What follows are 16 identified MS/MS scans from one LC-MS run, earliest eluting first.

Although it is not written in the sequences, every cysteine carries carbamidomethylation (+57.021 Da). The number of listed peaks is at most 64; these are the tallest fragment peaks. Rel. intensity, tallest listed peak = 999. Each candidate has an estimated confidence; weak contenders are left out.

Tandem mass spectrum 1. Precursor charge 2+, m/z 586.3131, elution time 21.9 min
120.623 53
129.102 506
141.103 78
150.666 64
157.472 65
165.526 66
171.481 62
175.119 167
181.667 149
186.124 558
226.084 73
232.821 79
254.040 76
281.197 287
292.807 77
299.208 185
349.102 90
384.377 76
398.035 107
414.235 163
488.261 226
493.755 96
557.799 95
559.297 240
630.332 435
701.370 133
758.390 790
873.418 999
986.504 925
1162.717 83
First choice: GKLDGAAAGQQR, probability 0.99
Calculated monoisotopic mass: 1170.6105 Da
Mass error: +0.9 ppm
Cleavages seen: 9 of 11
Annotated peaks: y1+ = 175.119, b2+ = 186.124, b3-H2O+ = 281.197, b3+ = 299.208, b4+ = 414.235, y4+ = 488.261, y10++ = 493.755, y11++ = 557.799, y5+ = 559.297, y6+ = 630.332, y7+ = 701.370, y8+ = 758.390, y9+ = 873.418, y10+ = 986.504

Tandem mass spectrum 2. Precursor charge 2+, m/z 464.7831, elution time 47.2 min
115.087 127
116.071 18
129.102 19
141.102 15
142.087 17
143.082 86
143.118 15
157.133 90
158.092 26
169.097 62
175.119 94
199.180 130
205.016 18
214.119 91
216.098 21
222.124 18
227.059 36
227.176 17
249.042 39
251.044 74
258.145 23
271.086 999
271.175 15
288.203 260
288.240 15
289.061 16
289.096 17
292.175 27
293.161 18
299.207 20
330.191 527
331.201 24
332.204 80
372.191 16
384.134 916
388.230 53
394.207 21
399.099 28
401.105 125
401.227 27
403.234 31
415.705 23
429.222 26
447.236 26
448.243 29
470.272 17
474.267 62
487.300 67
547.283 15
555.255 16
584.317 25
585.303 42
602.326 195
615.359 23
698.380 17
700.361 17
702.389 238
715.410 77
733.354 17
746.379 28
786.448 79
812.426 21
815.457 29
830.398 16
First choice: LISQVGVGR, probability 0.90
Calculated monoisotopic mass: 927.5502 Da
Mass error: +1.6 ppm
Cleavages seen: 5 of 8
Annotated peaks: y1-NH3+ = 158.092, y1+ = 175.119, a2+ = 199.180, b2+ = 227.176, y4+ = 388.230, y5-NH3+ = 470.272, y5+ = 487.300, y6+ = 615.359, y7+ = 702.389
Another precursor seems to contribute: AAAIQADLR (2+, m/z 464.76): b2+ = 143.082, b3+ = 214.119, y2+ = 288.203, y4+ = 474.267, y5+ = 602.326, y6+ = 715.410, y7+ = 786.448

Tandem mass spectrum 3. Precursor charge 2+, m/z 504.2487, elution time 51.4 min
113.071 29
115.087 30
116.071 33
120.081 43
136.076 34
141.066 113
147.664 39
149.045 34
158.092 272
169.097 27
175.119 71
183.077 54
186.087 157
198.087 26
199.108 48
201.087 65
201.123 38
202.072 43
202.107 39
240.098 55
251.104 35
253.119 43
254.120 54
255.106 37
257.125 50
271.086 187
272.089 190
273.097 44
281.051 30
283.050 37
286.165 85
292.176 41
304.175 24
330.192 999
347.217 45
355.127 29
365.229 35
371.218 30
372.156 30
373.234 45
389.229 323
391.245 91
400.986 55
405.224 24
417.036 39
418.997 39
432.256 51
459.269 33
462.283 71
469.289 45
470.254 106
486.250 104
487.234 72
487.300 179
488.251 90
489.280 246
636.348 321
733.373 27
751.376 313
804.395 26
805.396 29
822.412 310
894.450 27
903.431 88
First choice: NAADFGGSLR, probability 0.99
Calculated monoisotopic mass: 1006.4832 Da
Mass error: -0.4 ppm
Cleavages seen: 6 of 9
Annotated peaks: Imm-F = 120.081, a2+ = 158.092, y1+ = 175.119, b2+ = 186.087, b3-NH3+ = 240.098, b3+ = 257.125, b4-NH3+ = 355.127, b4+ = 372.156, y4+ = 432.256, y5+ = 489.280, y6+ = 636.348, y7+ = 751.376, y8-H2O+ = 804.395, y8+ = 822.412

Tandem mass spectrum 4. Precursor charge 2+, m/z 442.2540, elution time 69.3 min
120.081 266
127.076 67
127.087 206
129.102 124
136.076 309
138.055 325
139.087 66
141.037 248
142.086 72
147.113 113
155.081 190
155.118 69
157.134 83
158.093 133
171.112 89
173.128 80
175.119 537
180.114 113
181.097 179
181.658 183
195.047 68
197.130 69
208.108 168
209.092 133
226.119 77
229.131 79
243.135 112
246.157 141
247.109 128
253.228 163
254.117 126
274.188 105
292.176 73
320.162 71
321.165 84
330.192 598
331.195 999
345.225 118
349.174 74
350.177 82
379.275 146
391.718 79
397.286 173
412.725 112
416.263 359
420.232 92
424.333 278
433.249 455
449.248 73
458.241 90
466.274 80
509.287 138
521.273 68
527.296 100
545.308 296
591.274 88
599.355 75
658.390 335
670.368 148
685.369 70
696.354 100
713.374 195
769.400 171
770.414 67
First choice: QPLEAVAR, probability 0.99
Calculated monoisotopic mass: 882.4923 Da
Mass error: +1.3 ppm
Cleavages seen: 6 of 7
Annotated peaks: y1-NH3+ = 158.093, y1+ = 175.119, b2-H2O+ = 208.108, b2-NH3+ = 209.092, b2+ = 226.119, y2-NH3+ = 229.131, y2+ = 246.157, y3+ = 345.225, y4+ = 416.263, precursor-H2O++ = 433.249, b5-H2O+ = 521.273, y5-H2O+ = 527.296, y5+ = 545.308, y6+ = 658.390

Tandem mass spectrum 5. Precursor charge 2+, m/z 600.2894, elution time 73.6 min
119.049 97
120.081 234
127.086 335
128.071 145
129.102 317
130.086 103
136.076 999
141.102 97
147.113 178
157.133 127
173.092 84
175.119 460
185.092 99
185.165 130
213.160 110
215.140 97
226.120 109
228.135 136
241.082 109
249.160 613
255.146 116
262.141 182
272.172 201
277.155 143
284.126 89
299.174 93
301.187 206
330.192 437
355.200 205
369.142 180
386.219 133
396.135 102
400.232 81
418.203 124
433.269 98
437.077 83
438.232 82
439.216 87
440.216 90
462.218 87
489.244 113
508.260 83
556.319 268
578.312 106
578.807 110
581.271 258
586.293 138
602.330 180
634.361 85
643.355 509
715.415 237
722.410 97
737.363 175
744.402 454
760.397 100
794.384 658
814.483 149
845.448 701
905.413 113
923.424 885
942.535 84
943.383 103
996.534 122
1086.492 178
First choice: LYEGGVYAGDR, probability 0.99
Calculated monoisotopic mass: 1198.5619 Da
Mass error: +2.0 ppm
Cleavages seen: 7 of 10
Annotated peaks: Imm-Y = 136.076, y1+ = 175.119, a2+ = 249.160, b2+ = 277.155, y4+ = 418.203, y9++ = 462.218, y5+ = 581.271, y7+ = 737.363, y8+ = 794.384, y9-H2O+ = 905.413, y9+ = 923.424, y10+ = 1086.492

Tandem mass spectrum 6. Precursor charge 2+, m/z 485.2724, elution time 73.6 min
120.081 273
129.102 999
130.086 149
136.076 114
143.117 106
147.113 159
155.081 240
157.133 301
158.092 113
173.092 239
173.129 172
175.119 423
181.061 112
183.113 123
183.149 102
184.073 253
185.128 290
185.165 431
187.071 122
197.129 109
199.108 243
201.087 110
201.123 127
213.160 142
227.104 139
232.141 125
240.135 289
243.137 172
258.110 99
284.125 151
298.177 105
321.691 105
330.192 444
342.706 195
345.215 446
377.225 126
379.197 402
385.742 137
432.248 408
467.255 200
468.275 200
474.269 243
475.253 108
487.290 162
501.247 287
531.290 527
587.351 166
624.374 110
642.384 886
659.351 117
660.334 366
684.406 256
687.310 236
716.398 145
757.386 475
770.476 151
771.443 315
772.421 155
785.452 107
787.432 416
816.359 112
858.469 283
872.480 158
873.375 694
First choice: LVPEGIEGR, probability 0.99
Calculated monoisotopic mass: 968.5291 Da
Mass error: +1.2 ppm
Cleavages seen: 6 of 8
Annotated peaks: y1-NH3+ = 158.092, y1+ = 175.119, a2+ = 185.165, b2+ = 213.160, y2+ = 232.141, internal PEG = 284.125, y7++ = 379.197, y4+ = 474.269, y5+ = 531.290, y6+ = 660.334, y7+ = 757.386
Another precursor seems to contribute: AEKPISPTK (2+, m/z 485.78): y1+ = 147.113, b2+ = 201.087, y3+ = 345.215, y4+ = 432.248, y6+ = 642.384, y7+ = 770.476

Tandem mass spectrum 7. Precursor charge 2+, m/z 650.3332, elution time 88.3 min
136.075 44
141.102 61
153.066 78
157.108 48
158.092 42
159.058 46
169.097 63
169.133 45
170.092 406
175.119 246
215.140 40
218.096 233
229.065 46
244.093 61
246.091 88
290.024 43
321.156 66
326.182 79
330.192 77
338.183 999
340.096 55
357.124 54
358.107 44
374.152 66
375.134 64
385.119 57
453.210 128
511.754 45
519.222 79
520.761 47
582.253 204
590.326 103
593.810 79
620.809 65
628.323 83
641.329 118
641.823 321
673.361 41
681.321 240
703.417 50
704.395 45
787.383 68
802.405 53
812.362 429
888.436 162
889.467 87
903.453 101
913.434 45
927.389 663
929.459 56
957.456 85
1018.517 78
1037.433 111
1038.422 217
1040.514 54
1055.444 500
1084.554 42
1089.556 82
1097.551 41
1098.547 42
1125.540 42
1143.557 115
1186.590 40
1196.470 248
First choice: RPGSIGGCATPAR, probability 0.90
Calculated monoisotopic mass: 1298.6514 Da
Mass error: +0.4 ppm
Cleavages seen: 3 of 12
Annotated peaks: y1-H2O+ = 157.108, y1-NH3+ = 158.092, y1+ = 175.119, y3-NH3+ = 326.182, precursor-H2O++ = 641.329, precursor-NH3++ = 641.823, a10+ = 929.459, b10+ = 957.456, a12+ = 1097.551, a12+ M+1 = 1098.547, b12+ = 1125.540, y12+ = 1143.557
Another precursor seems to contribute: NMQDMVEDYR (2+, m/z 650.77): b2+ = 246.091, y2+ = 338.183, b3+ = 374.152, y3+ = 453.210, y4+ = 582.253, y5+ = 681.321, y6+ = 812.362, y7+ = 927.389, y8+ = 1055.444

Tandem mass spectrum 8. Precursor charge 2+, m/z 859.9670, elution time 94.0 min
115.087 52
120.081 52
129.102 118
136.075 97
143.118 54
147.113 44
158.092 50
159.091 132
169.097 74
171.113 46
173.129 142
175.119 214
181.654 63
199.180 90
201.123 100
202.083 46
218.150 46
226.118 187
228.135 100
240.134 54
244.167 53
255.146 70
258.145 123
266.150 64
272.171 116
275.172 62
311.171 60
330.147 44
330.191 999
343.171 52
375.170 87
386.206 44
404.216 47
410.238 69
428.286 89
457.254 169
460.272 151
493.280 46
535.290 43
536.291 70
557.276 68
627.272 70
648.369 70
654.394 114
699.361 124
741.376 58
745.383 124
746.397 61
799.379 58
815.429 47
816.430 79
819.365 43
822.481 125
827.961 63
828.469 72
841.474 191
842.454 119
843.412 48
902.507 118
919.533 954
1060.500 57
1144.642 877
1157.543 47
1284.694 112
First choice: TVGLGM(ox)PQPPAPTLAPR, probability 0.99
Calculated monoisotopic mass: 1717.9185 Da
Mass error: +0.5 ppm
Cleavages seen: 8 of 16
Annotated peaks: internal GL-CO = 143.118, y1-NH3+ = 158.092, internal PA = 169.097, internal GL = 171.113, a2+ = 173.129, y1+ = 175.119, b2+ = 201.123, internal PQ = 226.118, internal GLG = 228.135, b3-H2O+ = 240.134, y2-NH3+ = 255.146, b3+ = 258.145, internal PPA = 266.150, y2+ = 272.171, internal GLGM(ox) = 375.170, b5-H2O+ = 410.238, y9++ = 460.272, b6-H2O+ = 557.276, y6+ = 654.394, y8+ = 822.481, y9-NH3+ = 902.507, y9+ = 919.533, y11+ = 1144.642

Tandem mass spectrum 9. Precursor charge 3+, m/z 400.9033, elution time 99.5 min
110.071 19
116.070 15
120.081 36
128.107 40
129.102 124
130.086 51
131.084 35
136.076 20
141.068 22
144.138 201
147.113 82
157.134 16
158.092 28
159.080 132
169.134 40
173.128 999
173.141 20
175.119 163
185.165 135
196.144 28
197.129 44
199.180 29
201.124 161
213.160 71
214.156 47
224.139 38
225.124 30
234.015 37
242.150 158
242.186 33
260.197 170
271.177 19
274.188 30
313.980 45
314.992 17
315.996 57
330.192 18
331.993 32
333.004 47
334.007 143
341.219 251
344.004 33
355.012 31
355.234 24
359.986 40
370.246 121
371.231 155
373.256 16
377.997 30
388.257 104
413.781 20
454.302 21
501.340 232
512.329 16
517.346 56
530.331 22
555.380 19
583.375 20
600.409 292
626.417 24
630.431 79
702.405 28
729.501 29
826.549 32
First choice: TGTDPVITLKR, probability 0.90
Calculated monoisotopic mass: 1199.6874 Da
Mass error: +0.6 ppm
Cleavages seen: 5 of 10
Annotated peaks: b2-H2O+ = 141.068, y1-NH3+ = 158.092, y1+ = 175.119, y7++ = 413.781, y4+ = 517.346, y5+ = 630.431, y6+ = 729.501, y7+ = 826.549

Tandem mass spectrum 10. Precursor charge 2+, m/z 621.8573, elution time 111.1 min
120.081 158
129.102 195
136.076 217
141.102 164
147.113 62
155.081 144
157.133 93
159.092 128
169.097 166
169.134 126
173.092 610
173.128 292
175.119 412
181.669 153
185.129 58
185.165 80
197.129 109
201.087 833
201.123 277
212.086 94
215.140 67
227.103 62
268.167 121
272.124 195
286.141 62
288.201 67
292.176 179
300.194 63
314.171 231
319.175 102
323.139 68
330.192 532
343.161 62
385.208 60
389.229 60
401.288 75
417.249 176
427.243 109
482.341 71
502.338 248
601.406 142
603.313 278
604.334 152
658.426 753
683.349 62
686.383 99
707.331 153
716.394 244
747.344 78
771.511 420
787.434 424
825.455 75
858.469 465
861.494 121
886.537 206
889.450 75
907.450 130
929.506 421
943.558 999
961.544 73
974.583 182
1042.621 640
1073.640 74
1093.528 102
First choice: AEVGDLGVTLLR, probability 0.99
Calculated monoisotopic mass: 1241.6980 Da
Mass error: +1.7 ppm
Cleavages seen: 10 of 11
Annotated peaks: a2+ = 173.092, internal VT-CO = 173.128, y1+ = 175.119, internal TL-H2O = 197.129, b2+ = 201.087, internal VT = 201.123, internal TL = 215.140, internal VGD = 272.124, internal EVG = 286.141, y2+ = 288.201, internal GDLG = 343.161, internal VGDL = 385.208, y3+ = 401.288, y4+ = 502.338, y5+ = 601.406, y6+ = 658.426, y7+ = 771.511, y8+ = 886.537, y9+ = 943.558, y10+ = 1042.621

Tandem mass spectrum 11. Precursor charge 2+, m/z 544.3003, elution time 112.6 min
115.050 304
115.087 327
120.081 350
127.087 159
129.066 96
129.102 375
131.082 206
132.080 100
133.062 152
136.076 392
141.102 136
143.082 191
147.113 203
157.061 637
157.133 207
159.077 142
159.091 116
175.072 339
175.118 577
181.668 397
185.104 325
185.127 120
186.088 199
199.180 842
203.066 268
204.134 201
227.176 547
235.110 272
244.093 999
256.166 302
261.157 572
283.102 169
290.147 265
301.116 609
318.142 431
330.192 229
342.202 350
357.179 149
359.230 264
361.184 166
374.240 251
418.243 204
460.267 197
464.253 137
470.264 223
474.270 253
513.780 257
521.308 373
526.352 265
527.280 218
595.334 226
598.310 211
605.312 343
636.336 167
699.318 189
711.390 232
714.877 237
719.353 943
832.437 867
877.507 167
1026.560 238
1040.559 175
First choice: AAILNMIADR, probability 0.99
Calculated monoisotopic mass: 1086.5856 Da
Mass error: +0.4 ppm
Cleavages seen: 8 of 9
Annotated peaks: a2+ = 115.087, b2+ = 143.082, y1+ = 175.118, b3+ = 256.166, y2+ = 290.147, y3+ = 361.184, y8-H2O++ = 464.253, y4+ = 474.270, y5+ = 605.312, y6+ = 719.353, y7+ = 832.437

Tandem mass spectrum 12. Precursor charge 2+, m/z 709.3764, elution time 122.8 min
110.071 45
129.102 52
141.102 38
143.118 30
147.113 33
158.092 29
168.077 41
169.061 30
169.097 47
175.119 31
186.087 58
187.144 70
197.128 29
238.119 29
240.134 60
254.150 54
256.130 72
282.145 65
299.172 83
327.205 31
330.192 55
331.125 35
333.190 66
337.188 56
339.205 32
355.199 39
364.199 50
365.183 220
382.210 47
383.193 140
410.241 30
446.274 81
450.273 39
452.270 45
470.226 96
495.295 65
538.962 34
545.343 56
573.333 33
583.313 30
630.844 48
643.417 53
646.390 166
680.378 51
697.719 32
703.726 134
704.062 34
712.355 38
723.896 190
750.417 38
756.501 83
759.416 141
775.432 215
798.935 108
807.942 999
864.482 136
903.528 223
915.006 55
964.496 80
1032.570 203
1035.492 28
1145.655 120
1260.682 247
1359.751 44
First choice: AVVLAHDHDEAIK, probability 0.90
Calculated monoisotopic mass: 1416.7361 Da
Mass error: +1.5 ppm
Cleavages seen: 3 of 12
Annotated peaks: Imm-H = 110.071, y1-H2O+ = 129.102, a2+ = 143.118, y1+ = 147.113, y6+ = 712.355, y9+ = 1035.492
Another precursor seems to contribute: QGLTLPASVDLEKETVITGR (3+, m/z 709.73): y1+ = 175.119, b2+ = 186.087, b3+ = 299.172, y3+ = 333.190, y4+ = 446.274, y5+ = 545.343, y6+ = 646.390, y7+ = 775.432, y8+ = 903.528, y9+ = 1032.570, y10+ = 1145.655, y11+ = 1260.682, y12+ = 1359.751

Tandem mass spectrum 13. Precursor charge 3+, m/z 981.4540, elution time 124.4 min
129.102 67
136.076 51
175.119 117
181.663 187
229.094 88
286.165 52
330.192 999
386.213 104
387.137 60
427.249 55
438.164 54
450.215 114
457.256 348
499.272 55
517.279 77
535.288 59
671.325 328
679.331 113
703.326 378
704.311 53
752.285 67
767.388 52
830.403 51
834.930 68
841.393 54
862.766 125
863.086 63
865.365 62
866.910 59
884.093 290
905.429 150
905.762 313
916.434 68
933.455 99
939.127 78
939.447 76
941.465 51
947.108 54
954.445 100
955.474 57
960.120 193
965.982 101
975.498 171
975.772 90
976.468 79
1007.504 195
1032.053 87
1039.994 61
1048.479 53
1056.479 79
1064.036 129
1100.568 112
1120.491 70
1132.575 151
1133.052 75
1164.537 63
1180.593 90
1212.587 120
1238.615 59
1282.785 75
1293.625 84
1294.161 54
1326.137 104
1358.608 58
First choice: NNPECHLM(ox)VVLVDERPEEVTDM(ox)QR, probability 0.90
Calculated monoisotopic mass: 2941.3368 Da
Mass error: +1.1 ppm
Cleavages seen: 10 of 23
Annotated peaks: y1+ = 175.119, b2+ = 229.094, y3-CH4SO+ = 386.213, b4-NH3+ = 438.164, y3+ = 450.215, y11-CH4SO++ = 671.325, y11++ = 703.326, b6+ = 752.285, y7-CH4SO+ = 830.403, b7+ = 865.365, y14++ = 866.910, y22+++ = 905.429, y22+++ M+1 = 905.762, y15++ = 916.434, precursor-CH4SO+++ = 960.120, y16++ = 965.982, precursor-NH3+++ = 975.772, y9+ = 1120.491

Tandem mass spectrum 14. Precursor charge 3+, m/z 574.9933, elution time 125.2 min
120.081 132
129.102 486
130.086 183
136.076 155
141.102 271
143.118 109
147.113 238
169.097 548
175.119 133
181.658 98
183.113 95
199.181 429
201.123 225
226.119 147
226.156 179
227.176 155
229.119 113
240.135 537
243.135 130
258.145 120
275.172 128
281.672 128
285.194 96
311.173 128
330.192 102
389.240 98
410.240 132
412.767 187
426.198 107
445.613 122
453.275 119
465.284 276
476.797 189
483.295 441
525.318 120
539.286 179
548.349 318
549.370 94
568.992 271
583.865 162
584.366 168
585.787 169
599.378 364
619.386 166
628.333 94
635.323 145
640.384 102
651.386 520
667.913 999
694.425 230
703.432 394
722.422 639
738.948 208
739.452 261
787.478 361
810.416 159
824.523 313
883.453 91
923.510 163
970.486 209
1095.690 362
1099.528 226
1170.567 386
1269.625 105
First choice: EAKDLVDGAPKPLLEK, probability 0.90
Calculated monoisotopic mass: 1721.9564 Da
Mass error: +1.0 ppm
Cleavages seen: 6 of 15
Annotated peaks: y1-H2O+ = 129.102, y1-NH3+ = 130.086, y1+ = 147.113, y2-H2O+ = 258.145, b3-H2O+ = 311.173, y3+ = 389.240, y7++ = 412.767, b4-H2O+ = 426.198, y9++ = 476.797, b5-H2O+ = 539.286, precursor-H2O+++ = 568.992, y5+ = 599.378, y12++ = 640.384, y7+ = 824.523

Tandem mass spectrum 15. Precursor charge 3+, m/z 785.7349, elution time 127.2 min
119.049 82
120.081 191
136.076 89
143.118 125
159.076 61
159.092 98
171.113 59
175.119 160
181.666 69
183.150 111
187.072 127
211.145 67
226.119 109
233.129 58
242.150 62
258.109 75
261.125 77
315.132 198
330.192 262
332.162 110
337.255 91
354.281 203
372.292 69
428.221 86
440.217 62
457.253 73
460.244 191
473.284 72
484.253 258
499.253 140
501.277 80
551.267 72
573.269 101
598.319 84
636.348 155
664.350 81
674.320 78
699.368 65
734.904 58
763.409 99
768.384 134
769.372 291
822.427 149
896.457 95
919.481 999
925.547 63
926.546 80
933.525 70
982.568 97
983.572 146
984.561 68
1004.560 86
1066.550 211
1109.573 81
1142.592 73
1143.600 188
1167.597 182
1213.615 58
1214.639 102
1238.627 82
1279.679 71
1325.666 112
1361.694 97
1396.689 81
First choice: GEQLAVTPYASATFPWYQLGR, probability 0.99
Calculated monoisotopic mass: 2354.1695 Da
Mass error: +5.7 ppm
Cleavages seen: 14 of 20
Annotated peaks: Imm-F = 120.081, Imm-Y = 136.076, internal AV-CO = 143.118, a2+ = 159.076, Imm-W = 159.092, internal AV = 171.113, y1+ = 175.119, b2+ = 187.072, internal PY-CO = 233.129, internal QL = 242.150, internal EQ = 258.109, internal PY = 261.125, b3+ = 315.132, internal PYA = 332.162, y7++ = 460.244, y4+ = 473.284, b5+ = 499.253, b6+ = 598.319, y5+ = 636.348, b7+ = 699.368, y6+ = 822.427, y7+ = 919.481, y8+ = 1066.550, y9+ = 1167.597, y10+ = 1238.627, y11+ = 1325.666

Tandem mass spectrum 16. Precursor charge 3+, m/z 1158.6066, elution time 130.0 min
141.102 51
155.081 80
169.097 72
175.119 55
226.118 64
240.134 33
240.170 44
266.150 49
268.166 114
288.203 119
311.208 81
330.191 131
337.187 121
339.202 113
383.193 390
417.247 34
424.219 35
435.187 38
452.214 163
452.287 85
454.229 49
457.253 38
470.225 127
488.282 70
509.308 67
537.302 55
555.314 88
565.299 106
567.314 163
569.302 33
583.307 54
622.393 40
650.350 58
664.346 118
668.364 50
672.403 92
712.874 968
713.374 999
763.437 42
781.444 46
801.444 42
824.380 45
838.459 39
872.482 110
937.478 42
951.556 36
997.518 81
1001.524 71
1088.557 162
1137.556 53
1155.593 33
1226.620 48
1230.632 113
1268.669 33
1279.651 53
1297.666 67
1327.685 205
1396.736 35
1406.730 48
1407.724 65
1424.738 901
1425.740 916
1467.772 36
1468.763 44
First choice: AVPAGILDTLTDTGAAPGLDSLPPAASEAEALAELR, probability 0.98
Calculated monoisotopic mass: 3472.7937 Da
Mass error: +1.2 ppm
Cleavages seen: 21 of 35
Annotated peaks: internal PA-CO = 141.102, internal PG = 155.081, internal PA = 169.097, y1+ = 175.119, internal PAG = 226.118, internal AAP = 240.134, a3+ = 240.170, internal PPA = 266.150, b3+ = 268.166, y2+ = 288.203, a4+ = 311.208, internal PPAA = 337.187, b4+ = 339.202, internal PGLD = 383.193, y3+ = 417.247, internal PPAAS = 424.219, internal PAGIL = 452.287, internal PGLDS = 470.225, y4+ = 488.282, b6+ = 509.308, internal PAGILD = 567.314, internal PGLDSL = 583.307, b7+ = 622.393, y13++ = 664.346, y6+ = 672.403, y14++ = 712.874, y14++ M+1 = 713.374, y7+ = 801.444, b9+ = 838.459, y8+ = 872.482, b10+ = 951.556, y9+ = 1001.524, y10+ = 1088.557, y12+ = 1230.632, b13+ = 1268.669, y13+ = 1327.685, b15+ = 1396.736, y14-H2O+ = 1406.730, y14-H2O+ M+1 = 1407.724, y14+ = 1424.738, y14+ M+1 = 1425.740, b16+ = 1467.772, b16+ M+1 = 1468.763

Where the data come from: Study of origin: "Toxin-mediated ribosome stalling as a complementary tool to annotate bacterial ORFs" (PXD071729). organism=Mycobacterium tuberculosis H37Rv. Proteins were cut into peptides with trypsin. The data come from Orbitrap Eclipse.